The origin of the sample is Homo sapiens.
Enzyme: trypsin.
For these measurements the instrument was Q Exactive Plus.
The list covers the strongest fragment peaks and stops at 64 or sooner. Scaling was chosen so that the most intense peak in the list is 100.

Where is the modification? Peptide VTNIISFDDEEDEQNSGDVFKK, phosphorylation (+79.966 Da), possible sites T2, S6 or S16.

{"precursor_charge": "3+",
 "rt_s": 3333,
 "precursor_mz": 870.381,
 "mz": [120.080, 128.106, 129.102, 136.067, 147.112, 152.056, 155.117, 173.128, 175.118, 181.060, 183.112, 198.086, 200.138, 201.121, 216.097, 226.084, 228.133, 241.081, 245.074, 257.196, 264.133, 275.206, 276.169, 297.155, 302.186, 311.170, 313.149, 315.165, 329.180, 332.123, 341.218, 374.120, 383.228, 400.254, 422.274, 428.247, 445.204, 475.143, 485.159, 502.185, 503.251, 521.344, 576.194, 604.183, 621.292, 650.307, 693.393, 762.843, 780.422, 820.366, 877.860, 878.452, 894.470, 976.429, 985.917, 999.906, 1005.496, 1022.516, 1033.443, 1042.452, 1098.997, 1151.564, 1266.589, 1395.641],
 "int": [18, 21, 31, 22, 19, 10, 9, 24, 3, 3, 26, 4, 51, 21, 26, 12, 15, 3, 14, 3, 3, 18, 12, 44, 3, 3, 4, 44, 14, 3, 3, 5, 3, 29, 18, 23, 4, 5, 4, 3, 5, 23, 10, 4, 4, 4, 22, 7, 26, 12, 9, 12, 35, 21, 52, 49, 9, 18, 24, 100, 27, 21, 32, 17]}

Answer: S6 (VTNIIS[+79.9663]FDDEEDEQNSGDVFKK). Fits S6, not T2: b2 at 201.121, b3 at 315.165 and b4 at 428.247. Supporting ion data: y7 at 780.422, y8 at 894.470 and y11 at 1266.589. Fit: S6, not S16.

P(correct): 99%
What each peak is:
120.08	immonium F
129.10	y1-18
147.11	y1
173.13	a2
183.11	b2-18
198.09	int(TN-18)
200.14	int(NI-28)
201.12	b2
216.10	int(TN)
228.13	int(NI)
245.07	int(DE)
257.20	y2-18
275.21	y2
276.17	int(FK)
297.16	b3-18
311.17	int(TNI-18)
315.17	b3
329.18	int(TNI)
341.22	int(NII)
374.12	int(DEE)
400.25	a4
422.27	y3
428.25	b4
503.25	y9-17^2+
521.34	y4
693.39	y6
762.84	y13^2+
780.42	y7
820.37	y14^2+
877.86	y15^2+
894.47	y8
985.92	y17-98^2+
1005.50	y9-17
1022.52	y9
1042.45	y18-98^2+
1099.00	y19-98^2+
1151.56	y10
1266.59	y11
1395.64	y12